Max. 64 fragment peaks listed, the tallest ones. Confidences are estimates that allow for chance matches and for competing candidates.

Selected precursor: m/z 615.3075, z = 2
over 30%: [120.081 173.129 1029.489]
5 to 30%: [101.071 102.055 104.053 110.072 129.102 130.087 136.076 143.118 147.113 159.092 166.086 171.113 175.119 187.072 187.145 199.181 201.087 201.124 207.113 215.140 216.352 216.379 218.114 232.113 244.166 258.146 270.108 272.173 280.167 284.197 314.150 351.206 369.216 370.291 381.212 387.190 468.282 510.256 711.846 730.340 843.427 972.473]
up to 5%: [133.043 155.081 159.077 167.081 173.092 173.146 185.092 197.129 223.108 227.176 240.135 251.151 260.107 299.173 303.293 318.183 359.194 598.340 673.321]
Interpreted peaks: a2 173.13; imm F 120.08; y9 1029.49; imm Y 136.08; y1-H2O 129.10; b2 201.12; y6 730.34; y7 843.43; y1 147.11; LG internal 171.11; y1-NH3 130.09; y3 381.21; b3 258.15; imm E 102.06; LG-CO internal 143.12; GE internal 187.07; y8 972.47; y4 510.26; b4 387.19; b3-H2O 240.14; y5 673.32; GE-CO internal 159.08; a4 359.19
What it could be:
* SLGELGYESFK (99%)
Mods: none
Molecular formula: C56H84N12O19
Calculated mass: 1228.5976 Da
Bond coverage: 8 of 10
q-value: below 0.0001
Precursor neutral mass: 1228.600 Da
Residues whose order the peaks leave open: S1-L2, S9-F10

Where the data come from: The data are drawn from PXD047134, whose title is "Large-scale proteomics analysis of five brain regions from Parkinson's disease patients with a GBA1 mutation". The sample was taken from Homo sapiens. enzyme=trypsin. Mass spectrometer: Q Exactive HF. Fragmentation method: HCD.